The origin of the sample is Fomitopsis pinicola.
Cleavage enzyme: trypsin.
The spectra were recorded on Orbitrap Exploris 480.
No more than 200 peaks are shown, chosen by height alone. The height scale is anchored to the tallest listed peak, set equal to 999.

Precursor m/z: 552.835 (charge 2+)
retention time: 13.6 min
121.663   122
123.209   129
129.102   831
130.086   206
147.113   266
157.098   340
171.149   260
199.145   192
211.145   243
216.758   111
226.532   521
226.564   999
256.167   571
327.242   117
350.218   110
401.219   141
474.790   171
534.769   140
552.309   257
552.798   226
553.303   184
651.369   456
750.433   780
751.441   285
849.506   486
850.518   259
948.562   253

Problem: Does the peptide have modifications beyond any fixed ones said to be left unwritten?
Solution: Negative.

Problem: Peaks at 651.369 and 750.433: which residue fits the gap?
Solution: Delta = 99.064; match: valine (V) (residue mass 99.068).

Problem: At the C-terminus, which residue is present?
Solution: Lysine, symbol K.

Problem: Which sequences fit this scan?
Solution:
1. GVVVVTSSTKK	firm

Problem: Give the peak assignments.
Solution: 129.102 (a2), 750.433 (y7), 256.167 (b3), 849.506 (y8), 651.369 (y6), 157.098 (b2), 751.441 (y7 13C), 147.113 (y1), 171.149 (internal VV-CO), 130.086 (y1-NH3), 199.145 (internal VV), 474.790 (y9^2)